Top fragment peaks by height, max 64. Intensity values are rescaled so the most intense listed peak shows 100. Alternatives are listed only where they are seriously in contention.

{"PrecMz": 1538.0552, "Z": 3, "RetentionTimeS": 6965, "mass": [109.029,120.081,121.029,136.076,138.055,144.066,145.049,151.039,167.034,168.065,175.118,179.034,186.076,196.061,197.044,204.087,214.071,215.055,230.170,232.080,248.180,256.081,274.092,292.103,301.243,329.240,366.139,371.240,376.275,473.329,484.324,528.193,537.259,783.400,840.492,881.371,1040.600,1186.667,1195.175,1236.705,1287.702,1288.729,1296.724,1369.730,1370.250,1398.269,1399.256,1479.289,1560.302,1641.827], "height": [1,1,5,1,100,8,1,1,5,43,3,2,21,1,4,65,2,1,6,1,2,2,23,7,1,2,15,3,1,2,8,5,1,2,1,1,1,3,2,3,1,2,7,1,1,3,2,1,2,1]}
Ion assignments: 175.118 y1 +R; 371.240 y3 +PV; 484.324 y4 +I; 840.492 y7 +LQD; 1040.600 y9 +TV; 1288.729 y11 +TF; 329.240 b1 +[TMT6plex]-V; 301.243 a1; 138.055 ox HexNAc fragment; 144.066 ox HexNAc fragment; 168.065 ox HexNAc-2H2O; 186.076 ox HexNAc-H2O; 204.087 ox HexNAc; 274.092 ox NeuAc-H2O; 292.103 ox NeuAc; 366.139 ox HexHexNAc; 528.193 ox Hex2HexNAc; 1195.175 Y0^2+; 1296.724 Y1^2+; 1398.269 Y2^2+; 1479.289 Y3^2+; 1560.302 Y4^2+; 120.081 immonium F; 230.170 tag ion
Candidates, best first:
  [TMT6plex]-VTN[Glycan:HexNAc4Hex6Fuc1NeuAc1]ETLTLTFTVLQDIPVR picked at isotope +1 - probable, 90%
Matched intensity: 87% | Backbone bonds with an ion: 7 of 18 | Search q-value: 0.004 | Protein's organism: Bos taurus | Neutral mass: 4611.144 Da (M+1 peak) | Residues whose order the peaks leave open: T2-L8, T9-F10, T11-V12, L13-D15, P17-V18

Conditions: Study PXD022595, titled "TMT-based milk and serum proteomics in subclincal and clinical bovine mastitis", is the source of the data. The sample derives from Bos taurus. Sample conditions: material: serum. Digestion of the proteins employed trypsin. What were the spectra measured on? Q Exactive.